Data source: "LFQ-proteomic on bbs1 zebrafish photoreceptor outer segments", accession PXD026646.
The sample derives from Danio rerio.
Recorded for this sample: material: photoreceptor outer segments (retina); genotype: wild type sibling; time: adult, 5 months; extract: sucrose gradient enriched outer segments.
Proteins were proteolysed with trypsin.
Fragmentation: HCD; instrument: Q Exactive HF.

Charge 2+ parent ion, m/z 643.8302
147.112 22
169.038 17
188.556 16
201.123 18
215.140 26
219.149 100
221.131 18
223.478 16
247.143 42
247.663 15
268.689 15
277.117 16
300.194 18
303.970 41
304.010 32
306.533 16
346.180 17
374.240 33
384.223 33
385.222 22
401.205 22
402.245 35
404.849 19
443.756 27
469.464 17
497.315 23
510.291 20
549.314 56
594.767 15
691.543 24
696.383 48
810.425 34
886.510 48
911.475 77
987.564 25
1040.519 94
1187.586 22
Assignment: VFETNFFGAVR (almost certain)
Formula: C61H87N15O16
Precursor mass error: +0.3 ppm
Explained intensity: 48%
Backbone bonds with an ion: 7 of 10
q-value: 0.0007
Protein: Retinol dehydrogenase (rdh8b, F1QT23)
Location: 112-122
Neutral mass: 1285.646 Da
Labelled peaks: y4 at 402.245; y5 at 549.314; y6 at 696.383; y7 at 810.425; y8 at 911.475; y9 at 1040.519; y10 at 1187.586; b2 at 247.143; y4-NH3 at 385.222; a2 at 219.149; int. FE at 277.117